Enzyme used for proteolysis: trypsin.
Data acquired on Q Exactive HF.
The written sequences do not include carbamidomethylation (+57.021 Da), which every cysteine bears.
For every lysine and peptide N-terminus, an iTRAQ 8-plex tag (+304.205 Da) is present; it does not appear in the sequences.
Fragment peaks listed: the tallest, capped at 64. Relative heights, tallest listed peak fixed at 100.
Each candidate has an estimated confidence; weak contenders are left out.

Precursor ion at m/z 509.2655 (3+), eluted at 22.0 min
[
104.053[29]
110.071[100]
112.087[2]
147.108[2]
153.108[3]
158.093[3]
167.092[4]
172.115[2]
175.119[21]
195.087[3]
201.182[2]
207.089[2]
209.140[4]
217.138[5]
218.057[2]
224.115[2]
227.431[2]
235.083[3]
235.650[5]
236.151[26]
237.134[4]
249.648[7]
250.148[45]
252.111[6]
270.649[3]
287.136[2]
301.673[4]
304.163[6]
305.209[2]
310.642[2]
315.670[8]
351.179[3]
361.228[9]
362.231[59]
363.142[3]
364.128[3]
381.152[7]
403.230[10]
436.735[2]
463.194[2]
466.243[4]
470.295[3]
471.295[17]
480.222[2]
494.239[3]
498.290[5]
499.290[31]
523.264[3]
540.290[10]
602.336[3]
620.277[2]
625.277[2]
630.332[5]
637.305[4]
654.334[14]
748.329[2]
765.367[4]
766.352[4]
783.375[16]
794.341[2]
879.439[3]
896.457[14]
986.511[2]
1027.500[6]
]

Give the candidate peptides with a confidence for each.
1. GHMLENHVER	confident

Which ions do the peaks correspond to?
y_1 at 175.12 | y_2 at 304.16 | y_3 at 403.23 | y_4 at 540.29 | y_4++ at 270.65 | y_5 at 654.33 | y_6 at 783.38 | y_7 at 896.46 | y_8 at 1027.50 | b_1 at 362.23 | b_2 at 499.29 | b_2++ at 250.15 | b_3 at 630.33 | b_3++ at 315.67 | b_5++ at 436.74 | b_6 at 986.51 | y_1-NH3 at 158.09 | y_2-NH3 at 287.14 | y_4-NH3 at 523.26 | y_5-NH3 at 637.31 | y_6-H2O at 765.37 | y_6-NH3 at 766.35 | y_7-NH3 at 879.44 | a_2 at 471.30 | a_3 at 602.34 | int HV-CO at 209.14 | int NH-CO at 224.12 | int HV at 237.13 | int NH at 252.11 | int NHV at 351.18 | int ENH-H2O at 363.14 | int ENH at 381.15 | int ENHV at 480.22 | int LENH at 494.24 | M immonium at 104.05 | H immonium at 110.07 | R-NH3 immonium at 112.09

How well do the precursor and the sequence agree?
m/z (calc) = 509.2664; error = -1.8 ppm.

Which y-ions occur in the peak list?
y1, y2, y3, y4, y5, y6, y7 and y8.